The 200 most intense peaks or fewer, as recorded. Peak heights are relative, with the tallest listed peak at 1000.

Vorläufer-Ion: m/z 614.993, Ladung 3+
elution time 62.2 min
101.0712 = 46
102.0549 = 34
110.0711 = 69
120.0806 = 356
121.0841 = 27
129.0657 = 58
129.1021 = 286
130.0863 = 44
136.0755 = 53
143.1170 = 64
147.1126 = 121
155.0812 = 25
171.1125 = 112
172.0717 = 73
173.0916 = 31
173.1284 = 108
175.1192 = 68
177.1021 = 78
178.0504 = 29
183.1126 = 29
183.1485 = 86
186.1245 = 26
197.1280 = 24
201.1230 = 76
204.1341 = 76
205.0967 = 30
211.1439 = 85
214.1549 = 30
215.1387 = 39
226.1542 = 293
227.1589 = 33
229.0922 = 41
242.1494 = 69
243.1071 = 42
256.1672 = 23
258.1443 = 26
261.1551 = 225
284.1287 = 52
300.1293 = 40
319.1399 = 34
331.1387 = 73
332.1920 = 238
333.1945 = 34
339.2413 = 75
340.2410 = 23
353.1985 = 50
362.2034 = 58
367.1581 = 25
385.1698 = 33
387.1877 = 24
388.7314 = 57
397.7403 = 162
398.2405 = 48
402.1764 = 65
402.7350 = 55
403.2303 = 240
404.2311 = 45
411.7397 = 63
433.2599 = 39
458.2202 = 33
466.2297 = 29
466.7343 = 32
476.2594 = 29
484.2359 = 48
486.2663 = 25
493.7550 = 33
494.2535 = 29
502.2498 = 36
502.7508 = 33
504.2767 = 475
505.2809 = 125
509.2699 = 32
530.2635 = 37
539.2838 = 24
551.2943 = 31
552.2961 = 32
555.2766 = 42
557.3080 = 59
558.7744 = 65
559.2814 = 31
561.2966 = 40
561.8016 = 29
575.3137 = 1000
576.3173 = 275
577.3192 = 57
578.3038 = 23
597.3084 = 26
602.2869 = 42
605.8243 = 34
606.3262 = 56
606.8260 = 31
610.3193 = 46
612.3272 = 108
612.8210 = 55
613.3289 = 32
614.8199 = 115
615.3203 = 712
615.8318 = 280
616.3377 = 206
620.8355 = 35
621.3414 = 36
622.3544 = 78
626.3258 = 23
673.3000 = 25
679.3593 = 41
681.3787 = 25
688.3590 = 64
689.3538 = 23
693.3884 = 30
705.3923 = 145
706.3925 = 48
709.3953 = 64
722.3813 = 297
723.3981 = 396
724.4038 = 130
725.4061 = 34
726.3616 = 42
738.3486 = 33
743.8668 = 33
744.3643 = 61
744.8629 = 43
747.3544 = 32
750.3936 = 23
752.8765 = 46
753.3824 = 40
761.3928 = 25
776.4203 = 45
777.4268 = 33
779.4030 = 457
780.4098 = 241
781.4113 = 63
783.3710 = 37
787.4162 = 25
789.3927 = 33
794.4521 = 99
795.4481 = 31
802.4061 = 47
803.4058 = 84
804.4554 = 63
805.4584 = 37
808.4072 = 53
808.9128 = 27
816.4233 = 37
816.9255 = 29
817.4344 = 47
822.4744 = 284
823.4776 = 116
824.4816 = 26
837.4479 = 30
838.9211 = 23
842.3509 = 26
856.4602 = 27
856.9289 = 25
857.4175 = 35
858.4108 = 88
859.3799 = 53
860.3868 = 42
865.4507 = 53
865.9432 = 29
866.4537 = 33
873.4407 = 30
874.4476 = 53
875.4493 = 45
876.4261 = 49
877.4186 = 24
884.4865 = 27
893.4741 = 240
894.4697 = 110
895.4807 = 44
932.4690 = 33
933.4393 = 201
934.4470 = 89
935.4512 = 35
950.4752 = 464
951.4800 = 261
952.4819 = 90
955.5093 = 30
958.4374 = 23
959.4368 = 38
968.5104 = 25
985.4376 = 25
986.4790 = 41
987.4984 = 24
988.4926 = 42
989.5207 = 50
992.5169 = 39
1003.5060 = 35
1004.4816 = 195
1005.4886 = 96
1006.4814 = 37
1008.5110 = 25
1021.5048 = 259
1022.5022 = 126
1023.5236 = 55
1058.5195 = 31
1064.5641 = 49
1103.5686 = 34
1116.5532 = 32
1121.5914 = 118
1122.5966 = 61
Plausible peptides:
- LPKPGETVAGNGFATAAGGK (very high, 99%)
Formula: C81H131N23O26; Calculated mass: 1841.9636 Da; Matched intensity: 66%; Bond coverage: 16 of 19; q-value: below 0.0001; Measured neutral mass: 1841.957 Da
Peaks accounted for: 101.07 int(AG-CO) | 102.05 immonium E | 120.08 immonium F | 121.08 immonium F 13C | 129.07 int(AG) | 129.10 y1-H2O+ | 130.09 y1-NH3+ | 143.12 int(VA-CO) | 147.11 y1+ | 155.08 int(PG) | 171.11 int(VA) | 172.07 int(GN) | 173.09 int(AT) | 173.13 int(TV-CO) | 177.10 int(GF-CO) | 183.11 int(TV-H2O) | 183.15 a2+ | 186.12 y2-H2O+ | 201.12 int(TV) | 204.13 y2+ | 205.10 int(GF) | 211.14 b2+ | 226.15 int(PK) | 227.16 int(PK) 13C | 229.09 int(GNG) | 243.11 int(AGN) | 261.16 y3+ | 300.13 int(AGNG) | 319.14 int(NGF) | 332.19 y4+ | 333.19 y4+ 13C | 339.24 b3+ | 340.24 b3+ 13C | 353.20 b7-H2O++ | 362.20 b7++ | 385.17 int(PGET) | 387.19 int(GETV) | 402.74 b8-H2O++ | 403.23 y5+ | 404.23 y5+ 13C | 411.74 b8++ | 466.73 y11-H2O++ | 484.24 int(PGETV) | 486.27 y6-H2O+ | 502.25 y12-H2O++ | 502.75 y12-H2O++ 13C | 504.28 y6+ | 505.28 y6+ 13C | 509.27 int(PKPGE) | 552.30 b12-H2O++ | 555.28 int(PGETVA) | 557.31 y7-H2O+ | 561.30 b12++ | 561.80 b12++ 13C | 575.31 y7+ | 576.32 y7+ 13C | 577.32 y7+ 13C2 | 610.32 int(PKPGET) | 622.35 b6+ | 626.33 b13-NH3++ | 705.39 b7-H2O+ | 706.39 b7-H2O+ 13C | 722.38 y8+ | 723.40 b7+ | 724.40 b7+ 13C | 725.41 b7+ 13C2 | 743.87 y17-H2O++ | 744.36 y17-NH3++ | 744.86 y17-NH3++ 13C | 752.88 y17++ | 753.38 y17++ 13C | 761.39 y9-H2O+ | 779.40 y9+ | 780.41 y9+ 13C | 781.41 y9+ 13C2 | 804.46 b8-H2O+ | 805.46 b8-H2O+ 13C | 808.41 y18-NH3++ | 808.91 y18-NH3++ 13C | 822.47 b8+ | 823.48 b8+ 13C | 824.48 b8+ 13C2 | 856.93 y19-NH3++ | 865.45 y19++ | 876.43 y10-NH3+ | 933.44 y11-NH3+ | 934.45 y11-NH3+ 13C | 935.45 y11-NH3+ 13C2 | 950.48 y11+ | 951.48 y11+ 13C | 952.48 y11+ 13C2 | 1004.48 y12-NH3+ | 1005.49 y12-NH3+ 13C | 1021.50 y12+ | 1022.50 y12+ 13C | 1064.56 b11+ | 1121.59 b12+ | 1122.60 b12+ 13C

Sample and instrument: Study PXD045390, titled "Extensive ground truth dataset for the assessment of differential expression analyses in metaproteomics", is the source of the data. The digestion used trypsin. The spectra come from Orbitrap Exploris 480, and fragmentation was by HCD.